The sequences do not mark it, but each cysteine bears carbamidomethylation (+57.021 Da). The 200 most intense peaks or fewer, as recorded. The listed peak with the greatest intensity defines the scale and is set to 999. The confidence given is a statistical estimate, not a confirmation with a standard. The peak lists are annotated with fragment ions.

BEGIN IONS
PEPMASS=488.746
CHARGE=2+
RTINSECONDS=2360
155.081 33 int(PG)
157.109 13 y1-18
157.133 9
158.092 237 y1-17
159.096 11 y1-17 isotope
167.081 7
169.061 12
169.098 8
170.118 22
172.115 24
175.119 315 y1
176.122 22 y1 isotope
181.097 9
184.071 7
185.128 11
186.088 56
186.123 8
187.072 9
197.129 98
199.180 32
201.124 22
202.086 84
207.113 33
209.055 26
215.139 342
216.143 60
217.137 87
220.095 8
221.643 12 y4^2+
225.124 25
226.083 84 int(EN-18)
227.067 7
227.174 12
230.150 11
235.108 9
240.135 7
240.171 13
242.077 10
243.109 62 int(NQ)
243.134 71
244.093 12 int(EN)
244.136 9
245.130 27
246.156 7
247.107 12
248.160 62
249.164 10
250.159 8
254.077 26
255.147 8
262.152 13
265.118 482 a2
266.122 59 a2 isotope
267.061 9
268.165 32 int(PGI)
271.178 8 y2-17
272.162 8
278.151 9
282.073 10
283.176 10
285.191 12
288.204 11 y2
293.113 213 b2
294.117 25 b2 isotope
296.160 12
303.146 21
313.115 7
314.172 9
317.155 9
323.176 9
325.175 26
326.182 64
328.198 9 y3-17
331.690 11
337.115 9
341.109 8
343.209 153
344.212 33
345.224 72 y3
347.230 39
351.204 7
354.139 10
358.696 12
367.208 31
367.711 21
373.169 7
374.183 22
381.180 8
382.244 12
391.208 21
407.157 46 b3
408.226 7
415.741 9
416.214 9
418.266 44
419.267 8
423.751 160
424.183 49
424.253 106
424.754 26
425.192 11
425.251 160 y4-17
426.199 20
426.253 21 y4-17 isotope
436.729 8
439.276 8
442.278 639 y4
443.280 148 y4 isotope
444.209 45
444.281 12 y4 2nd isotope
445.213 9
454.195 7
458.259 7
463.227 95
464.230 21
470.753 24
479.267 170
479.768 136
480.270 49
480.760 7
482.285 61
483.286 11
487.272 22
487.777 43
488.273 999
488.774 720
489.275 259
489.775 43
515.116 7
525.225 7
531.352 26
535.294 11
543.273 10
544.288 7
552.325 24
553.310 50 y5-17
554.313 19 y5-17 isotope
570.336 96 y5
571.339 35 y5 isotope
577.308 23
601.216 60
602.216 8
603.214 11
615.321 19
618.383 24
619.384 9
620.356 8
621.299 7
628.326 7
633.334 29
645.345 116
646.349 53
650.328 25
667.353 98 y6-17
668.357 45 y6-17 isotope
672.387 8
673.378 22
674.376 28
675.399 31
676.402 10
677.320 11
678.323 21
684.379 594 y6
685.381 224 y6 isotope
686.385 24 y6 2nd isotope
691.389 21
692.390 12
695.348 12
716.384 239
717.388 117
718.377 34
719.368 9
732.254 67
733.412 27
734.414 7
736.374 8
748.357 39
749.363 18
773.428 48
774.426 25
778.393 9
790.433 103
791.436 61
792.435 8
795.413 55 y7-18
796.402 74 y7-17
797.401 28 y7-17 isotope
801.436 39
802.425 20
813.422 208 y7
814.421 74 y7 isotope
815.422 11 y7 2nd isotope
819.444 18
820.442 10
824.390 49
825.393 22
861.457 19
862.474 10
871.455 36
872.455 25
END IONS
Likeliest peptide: YENQPGIR - 0.99
Modified residues: none | Matched intensity: 39% | Source protein: Gamma-glutamyl kinase (SPO2035, Q5LRT9) | Location: 141-148 | Organism: Ruegeria pomeroyi | Order not shown by the fragments: none

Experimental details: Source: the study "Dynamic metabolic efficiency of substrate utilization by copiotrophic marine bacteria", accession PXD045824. Organisms in this study: Alteromonas macleodii and Ruegeria pomeroyi DSS-3. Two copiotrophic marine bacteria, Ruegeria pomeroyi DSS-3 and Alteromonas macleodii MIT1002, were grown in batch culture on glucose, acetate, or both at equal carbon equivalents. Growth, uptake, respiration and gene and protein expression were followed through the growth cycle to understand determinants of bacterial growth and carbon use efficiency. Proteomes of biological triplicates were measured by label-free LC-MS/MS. Conditions of this sample: strain: DSS-3; material: cells; medium: acetate. Proteins were proteolysed with trypsin. The spectra were recorded on Orbitrap Fusion.